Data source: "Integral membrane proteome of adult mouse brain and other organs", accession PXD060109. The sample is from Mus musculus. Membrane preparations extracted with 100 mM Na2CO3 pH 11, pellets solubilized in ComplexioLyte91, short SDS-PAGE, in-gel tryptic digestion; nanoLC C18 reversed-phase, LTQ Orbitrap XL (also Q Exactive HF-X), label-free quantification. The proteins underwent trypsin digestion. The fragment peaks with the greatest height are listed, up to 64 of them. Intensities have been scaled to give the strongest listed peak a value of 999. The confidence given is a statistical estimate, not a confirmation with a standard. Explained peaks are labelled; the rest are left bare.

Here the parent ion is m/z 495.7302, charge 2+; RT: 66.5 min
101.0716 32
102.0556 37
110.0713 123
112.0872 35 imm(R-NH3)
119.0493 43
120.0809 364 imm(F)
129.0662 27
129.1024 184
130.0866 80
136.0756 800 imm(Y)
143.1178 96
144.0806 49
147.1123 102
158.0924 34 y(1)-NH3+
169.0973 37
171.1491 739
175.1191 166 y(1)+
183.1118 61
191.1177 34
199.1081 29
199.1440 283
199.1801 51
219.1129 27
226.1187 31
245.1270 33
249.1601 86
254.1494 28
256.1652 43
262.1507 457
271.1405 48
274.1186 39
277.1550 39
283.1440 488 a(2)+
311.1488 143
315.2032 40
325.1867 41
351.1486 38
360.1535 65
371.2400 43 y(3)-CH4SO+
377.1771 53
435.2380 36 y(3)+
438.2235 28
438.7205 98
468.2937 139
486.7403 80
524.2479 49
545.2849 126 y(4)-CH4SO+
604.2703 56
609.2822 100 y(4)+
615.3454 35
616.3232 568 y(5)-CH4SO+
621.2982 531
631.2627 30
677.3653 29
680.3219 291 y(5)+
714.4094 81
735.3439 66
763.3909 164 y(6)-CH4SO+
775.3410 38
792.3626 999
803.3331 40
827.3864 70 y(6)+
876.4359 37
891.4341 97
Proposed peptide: YFAC(pam)LM(ox)R 0.75; alternatively other 0.25